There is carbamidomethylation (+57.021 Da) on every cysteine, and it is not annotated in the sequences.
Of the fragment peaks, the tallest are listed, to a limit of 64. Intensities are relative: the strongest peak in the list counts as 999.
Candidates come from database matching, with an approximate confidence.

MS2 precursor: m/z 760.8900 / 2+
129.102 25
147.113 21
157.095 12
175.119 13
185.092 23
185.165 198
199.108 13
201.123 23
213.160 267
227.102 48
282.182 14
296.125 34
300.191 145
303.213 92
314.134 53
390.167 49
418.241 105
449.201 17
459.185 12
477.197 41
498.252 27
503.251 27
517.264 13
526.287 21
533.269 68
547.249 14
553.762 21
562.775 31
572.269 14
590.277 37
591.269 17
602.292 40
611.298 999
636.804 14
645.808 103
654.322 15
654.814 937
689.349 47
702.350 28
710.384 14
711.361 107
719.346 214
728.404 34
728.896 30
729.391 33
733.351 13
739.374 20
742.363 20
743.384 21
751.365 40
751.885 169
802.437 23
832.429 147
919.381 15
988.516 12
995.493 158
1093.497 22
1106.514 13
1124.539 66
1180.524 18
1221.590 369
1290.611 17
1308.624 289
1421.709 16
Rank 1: VLSPEYLWDDRK (99%)
Error: -1.1 ppm
Measured neutral mass: 1519.765 Da
Residues whose order the peaks leave open: none
Annotated peaks: 129.102 y1-H2O, 147.113 y1, 157.095 internal SP-CO, 185.092 internal SP, 185.165 a2, 199.108 internal PE-CO, 201.123 internal LS, 213.160 b2, 227.102 internal PE, 282.182 b3-H2O, 296.125 internal SPE-H2O, 300.191 b3, 303.213 y2, 314.134 internal SPE, 390.167 internal PEY, 418.241 y3, 477.197 internal SPEY, 498.252 y7²⁺, 503.251 internal PEYL, 526.287 b5, 533.269 y4, 553.762 y8-H2O²⁺, 562.775 y8²⁺, 602.292 y9-H2O²⁺, 611.298 y9²⁺, 645.808 y10-H2O²⁺, 654.814 y10²⁺, 689.349 b6, 702.350 y11-H2O²⁺, 711.361 y11²⁺, 719.346 y5, 751.885 precursor-H2O²⁺, 802.437 b7, 832.429 y6, 988.516 b8, 995.493 y7, 1106.514 y8-H2O, 1124.539 y8, 1221.590 y9, 1290.611 y10-H2O, 1308.624 y10, 1421.709 y11

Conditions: The sample: run type: standard. Which fragmentation method? HCD. These are synthetic peptides, not a digest.